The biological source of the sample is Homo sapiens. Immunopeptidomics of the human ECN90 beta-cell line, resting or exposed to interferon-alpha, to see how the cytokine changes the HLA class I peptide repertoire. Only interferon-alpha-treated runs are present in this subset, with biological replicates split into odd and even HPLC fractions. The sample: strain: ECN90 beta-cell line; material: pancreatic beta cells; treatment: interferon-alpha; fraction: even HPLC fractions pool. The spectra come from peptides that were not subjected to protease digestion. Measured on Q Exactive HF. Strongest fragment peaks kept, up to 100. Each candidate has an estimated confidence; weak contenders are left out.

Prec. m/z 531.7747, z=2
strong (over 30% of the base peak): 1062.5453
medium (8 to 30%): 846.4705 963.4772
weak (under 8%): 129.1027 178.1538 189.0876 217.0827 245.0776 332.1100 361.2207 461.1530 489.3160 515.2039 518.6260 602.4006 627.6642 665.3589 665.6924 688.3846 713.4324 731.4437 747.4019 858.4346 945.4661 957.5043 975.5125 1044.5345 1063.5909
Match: SEDELKRSV
How sure: confident, 99%
Modifications: none
Calculated monoisotopic mass: 1061.5353 Da
Error: -0.4 ppm
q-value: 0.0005
Protein match: Ubiquitin carboxyl-terminal hydrolase 37 (USP37, Q86T82)
Taxon: Homo sapiens
Order not fixed by the main ion series: none
Fragment matches:
189.0876,a(2)
217.0827,b(2)
332.1100,b(3)
361.2207,y(3)
461.1530,b(4)
489.3160,y(4)
602.4006,y(5)
713.4324,y(6)-H2O
731.4437,y(6)
846.4705,y(7)
858.4346,b(7)
945.4661,b(8)
957.5043,y(8)-H2O
975.5125,y(8)
1062.5453,prec